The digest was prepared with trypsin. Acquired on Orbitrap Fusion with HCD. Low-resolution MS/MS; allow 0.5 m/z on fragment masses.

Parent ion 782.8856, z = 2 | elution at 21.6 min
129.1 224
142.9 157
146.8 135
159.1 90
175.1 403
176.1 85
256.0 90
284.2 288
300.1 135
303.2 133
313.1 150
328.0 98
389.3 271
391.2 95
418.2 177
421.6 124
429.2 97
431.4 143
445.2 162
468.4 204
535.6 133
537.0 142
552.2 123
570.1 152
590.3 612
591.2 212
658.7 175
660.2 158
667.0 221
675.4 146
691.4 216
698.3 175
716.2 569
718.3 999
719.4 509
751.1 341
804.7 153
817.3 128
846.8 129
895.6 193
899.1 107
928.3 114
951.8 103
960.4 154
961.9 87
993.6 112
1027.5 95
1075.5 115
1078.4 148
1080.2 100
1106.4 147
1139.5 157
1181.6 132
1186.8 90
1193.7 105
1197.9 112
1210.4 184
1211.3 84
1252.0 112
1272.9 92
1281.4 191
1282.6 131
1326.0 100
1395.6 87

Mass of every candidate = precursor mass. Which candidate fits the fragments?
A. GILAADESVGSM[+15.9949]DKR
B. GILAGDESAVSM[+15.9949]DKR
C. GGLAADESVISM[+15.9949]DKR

A
Matched b and y fragment ions: 10 for A, 8 for B and 5 for C.

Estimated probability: 99%
Assignments: 175.1 is y1; 303.2 is y2; 418.2 is y3; 1139.5 is y10; 1210.4 is y11; 1281.4 is y12; 284.2 is b3; 1211.3 is y11 isotope; 1282.6 is y12 isotope